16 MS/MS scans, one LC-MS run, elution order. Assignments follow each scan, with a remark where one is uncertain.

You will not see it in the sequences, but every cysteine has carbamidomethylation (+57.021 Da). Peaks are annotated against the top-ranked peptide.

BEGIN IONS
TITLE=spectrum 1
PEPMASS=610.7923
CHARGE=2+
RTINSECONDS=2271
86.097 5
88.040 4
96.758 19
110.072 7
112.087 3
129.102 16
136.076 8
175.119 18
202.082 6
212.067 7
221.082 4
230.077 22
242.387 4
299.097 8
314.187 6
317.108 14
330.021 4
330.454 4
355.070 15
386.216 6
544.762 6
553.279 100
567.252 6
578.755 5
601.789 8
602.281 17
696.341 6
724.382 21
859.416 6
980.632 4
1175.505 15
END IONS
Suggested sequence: no reliable match

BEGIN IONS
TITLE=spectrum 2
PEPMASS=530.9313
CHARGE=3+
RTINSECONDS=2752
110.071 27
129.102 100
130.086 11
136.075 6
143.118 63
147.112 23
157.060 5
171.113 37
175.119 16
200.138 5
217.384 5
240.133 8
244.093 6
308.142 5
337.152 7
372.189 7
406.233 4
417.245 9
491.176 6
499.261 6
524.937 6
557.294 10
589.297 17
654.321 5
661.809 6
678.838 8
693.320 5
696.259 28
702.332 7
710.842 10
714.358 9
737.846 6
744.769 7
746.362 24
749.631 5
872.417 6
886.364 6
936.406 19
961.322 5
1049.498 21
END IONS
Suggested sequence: not identified

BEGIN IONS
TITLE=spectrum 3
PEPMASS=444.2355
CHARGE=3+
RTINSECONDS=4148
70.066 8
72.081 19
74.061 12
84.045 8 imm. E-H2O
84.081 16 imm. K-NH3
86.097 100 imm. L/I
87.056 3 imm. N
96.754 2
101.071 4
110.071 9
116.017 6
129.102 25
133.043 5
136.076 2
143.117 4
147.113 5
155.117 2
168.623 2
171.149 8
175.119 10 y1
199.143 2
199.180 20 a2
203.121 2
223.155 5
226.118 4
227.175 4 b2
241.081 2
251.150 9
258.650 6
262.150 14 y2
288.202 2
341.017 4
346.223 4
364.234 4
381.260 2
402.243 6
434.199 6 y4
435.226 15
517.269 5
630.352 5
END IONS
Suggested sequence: LLADKNLEGDSR
Match confidence: very low, 35%
Next best: other (medium, 65%)

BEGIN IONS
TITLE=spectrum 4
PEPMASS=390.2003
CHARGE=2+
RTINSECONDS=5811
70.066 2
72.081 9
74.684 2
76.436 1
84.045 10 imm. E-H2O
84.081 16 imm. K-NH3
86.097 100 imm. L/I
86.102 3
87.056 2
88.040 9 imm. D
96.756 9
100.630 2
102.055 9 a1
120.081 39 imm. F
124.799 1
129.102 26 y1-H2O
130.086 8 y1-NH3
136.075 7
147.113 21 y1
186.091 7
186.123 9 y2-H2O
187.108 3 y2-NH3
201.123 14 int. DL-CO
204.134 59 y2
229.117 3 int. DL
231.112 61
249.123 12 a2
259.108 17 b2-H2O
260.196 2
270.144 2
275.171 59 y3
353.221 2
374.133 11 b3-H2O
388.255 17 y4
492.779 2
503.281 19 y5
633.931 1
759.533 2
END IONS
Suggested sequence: EFDLAGK
Match confidence: fairly high, 95%
Next best: n/a
Precursor error: -0.1 ppm
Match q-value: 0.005
Protein: Uncharacterized protein (TRIADDRAFT_37628, B3RW70)
Location: 76-82
Residues the ladder does not order: E1-F2

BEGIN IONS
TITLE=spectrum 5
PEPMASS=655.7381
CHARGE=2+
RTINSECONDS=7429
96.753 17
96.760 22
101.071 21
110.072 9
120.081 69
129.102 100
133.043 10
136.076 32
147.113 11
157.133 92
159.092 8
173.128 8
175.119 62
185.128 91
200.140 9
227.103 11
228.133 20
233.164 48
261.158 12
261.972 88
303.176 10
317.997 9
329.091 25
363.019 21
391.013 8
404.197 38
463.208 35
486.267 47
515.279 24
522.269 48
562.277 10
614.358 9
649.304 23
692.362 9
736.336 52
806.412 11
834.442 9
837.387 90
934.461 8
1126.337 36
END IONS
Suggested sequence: no confident match

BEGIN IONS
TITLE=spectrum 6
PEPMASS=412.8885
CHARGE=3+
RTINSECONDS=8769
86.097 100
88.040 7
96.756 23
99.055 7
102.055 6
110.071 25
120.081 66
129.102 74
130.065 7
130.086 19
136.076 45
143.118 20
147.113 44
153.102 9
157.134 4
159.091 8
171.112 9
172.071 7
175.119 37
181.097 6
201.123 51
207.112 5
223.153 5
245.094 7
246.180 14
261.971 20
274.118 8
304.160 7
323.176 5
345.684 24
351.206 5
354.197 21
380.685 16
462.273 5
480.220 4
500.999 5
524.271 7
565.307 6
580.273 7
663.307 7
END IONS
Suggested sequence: unassigned

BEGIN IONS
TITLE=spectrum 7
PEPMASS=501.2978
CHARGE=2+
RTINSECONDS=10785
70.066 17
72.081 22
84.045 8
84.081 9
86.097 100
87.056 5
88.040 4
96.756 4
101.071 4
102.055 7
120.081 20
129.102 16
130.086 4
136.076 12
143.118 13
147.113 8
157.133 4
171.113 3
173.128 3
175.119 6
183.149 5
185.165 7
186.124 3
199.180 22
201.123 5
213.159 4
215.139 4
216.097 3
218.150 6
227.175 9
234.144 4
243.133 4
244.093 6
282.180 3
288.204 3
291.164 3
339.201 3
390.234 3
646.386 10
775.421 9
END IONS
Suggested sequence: no reliable match

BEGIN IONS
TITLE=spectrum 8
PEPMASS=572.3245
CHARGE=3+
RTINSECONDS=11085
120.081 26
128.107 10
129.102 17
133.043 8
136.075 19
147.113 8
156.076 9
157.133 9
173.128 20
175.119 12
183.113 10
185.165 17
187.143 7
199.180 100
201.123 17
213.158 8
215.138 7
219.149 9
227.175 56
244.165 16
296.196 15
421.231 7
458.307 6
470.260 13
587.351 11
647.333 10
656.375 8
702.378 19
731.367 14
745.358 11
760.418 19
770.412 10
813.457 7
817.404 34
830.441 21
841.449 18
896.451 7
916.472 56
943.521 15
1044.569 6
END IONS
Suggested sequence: no confident match
Seems to contain ions of: LLVDDEVIAR, charge 2, m/z 571.82; its peaks: 175.119 [y1] | 227.175 [b2] | 458.307 [y4] | 587.351 [y5] | 702.378 [y6] | 817.404 [y7] | 916.472 [y8]

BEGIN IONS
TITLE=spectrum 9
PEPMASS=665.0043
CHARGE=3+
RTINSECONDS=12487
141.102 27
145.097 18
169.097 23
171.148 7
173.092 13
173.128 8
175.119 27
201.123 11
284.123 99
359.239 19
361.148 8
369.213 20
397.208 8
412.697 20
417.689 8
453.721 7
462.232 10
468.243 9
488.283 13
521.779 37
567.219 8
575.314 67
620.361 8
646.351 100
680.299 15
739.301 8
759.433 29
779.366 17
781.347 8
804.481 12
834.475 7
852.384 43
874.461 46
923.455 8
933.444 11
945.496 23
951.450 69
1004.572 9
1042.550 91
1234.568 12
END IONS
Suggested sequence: not identified

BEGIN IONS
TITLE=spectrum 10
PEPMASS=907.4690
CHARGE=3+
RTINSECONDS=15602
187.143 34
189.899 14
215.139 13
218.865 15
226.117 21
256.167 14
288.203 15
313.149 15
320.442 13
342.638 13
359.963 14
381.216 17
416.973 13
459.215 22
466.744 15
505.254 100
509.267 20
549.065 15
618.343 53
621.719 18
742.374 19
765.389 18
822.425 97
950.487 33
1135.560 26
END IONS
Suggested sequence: unassigned

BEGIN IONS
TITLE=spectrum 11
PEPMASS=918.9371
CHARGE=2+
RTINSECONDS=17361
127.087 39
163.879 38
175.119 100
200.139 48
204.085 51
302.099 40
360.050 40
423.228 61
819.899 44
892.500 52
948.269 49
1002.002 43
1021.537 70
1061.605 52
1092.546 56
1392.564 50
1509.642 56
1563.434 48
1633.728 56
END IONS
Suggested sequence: unknown

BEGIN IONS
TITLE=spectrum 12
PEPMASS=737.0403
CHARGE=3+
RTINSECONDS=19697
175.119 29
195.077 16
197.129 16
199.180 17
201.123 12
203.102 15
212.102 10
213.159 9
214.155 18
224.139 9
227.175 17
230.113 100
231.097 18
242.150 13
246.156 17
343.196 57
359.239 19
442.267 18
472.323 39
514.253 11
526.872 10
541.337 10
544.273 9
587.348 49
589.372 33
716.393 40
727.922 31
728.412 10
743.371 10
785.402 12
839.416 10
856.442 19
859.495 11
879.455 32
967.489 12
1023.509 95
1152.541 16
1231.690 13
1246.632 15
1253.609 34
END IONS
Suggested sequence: unknown

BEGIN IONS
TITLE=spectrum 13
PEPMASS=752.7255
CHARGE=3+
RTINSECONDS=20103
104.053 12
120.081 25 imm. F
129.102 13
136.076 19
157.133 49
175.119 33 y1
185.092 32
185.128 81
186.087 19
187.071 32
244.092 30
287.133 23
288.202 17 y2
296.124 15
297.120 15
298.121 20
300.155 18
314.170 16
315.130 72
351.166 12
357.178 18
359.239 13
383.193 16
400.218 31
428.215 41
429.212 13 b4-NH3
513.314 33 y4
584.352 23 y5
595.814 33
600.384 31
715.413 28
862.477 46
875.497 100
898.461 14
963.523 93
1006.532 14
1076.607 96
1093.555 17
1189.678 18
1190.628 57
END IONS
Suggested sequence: QFIGISNNEELIENAAPQLR
Match confidence: fairly high, 90%
Next best: n/a
Precursor error: +0.0 ppm
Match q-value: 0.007
Protein: Very long-chain specific acyl-CoA dehydrogenase, mitochondrial (TRIADDRAFT_20833, B3RN56)
Location: 490-509
Residues the ladder does not order: Q1-A15, P17-Q18
Likely also present: AGGEILTFDQLALR, charge 2, m/z 752.41; its peaks: 186.087 [b3] | 315.130 [b4] | 359.239 [y3] | 428.215 [b5] | 600.384 [y5] | 715.413 [y6] | 862.477 [y7] | 963.523 [y8] | 1076.607 [y9]

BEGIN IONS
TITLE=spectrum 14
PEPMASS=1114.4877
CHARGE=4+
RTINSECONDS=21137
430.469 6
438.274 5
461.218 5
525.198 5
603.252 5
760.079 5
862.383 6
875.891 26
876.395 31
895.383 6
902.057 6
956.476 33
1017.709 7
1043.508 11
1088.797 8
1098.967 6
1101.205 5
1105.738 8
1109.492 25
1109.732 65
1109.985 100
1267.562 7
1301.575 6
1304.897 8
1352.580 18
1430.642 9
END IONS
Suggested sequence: unassigned

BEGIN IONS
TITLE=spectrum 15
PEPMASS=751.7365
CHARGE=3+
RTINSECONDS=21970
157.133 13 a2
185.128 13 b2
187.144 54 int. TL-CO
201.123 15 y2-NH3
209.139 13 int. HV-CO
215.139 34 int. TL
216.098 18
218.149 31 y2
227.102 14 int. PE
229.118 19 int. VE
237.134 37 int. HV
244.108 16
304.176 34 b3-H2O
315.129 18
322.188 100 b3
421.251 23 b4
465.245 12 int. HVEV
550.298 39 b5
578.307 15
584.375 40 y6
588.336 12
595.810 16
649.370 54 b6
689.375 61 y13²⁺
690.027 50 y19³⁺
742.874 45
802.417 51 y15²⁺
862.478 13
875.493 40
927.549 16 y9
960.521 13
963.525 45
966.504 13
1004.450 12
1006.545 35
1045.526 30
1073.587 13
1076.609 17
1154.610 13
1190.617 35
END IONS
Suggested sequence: AIHVEVPEPESHTLEPLGVAK at M+1
Match confidence: fairly high, 90%
Next best: n/a
Residues the ladder does not order: A1-I2, P7-E8, P9-H12, T13-E15, P16-V19, A20-K21
Likely also present: AGGEILTFDQLALR, charge 2, m/z 752.41; its peaks: 315.129 [b4] | 862.478 [y7] | 963.525 [y8] | 1076.609 [y9]

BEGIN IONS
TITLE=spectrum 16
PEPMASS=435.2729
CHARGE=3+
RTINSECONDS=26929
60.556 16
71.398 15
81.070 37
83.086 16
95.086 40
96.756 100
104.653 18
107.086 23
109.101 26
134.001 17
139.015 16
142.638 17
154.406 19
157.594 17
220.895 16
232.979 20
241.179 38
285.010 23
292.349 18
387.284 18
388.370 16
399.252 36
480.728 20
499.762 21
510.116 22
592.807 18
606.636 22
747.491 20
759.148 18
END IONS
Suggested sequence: none found

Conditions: Sample species: Trichoplax sp. H2. Sample conditions: material: whole animals. The proteins had been digested by trypsin. Mass spectrometer Q Exactive, fragmentation HCD.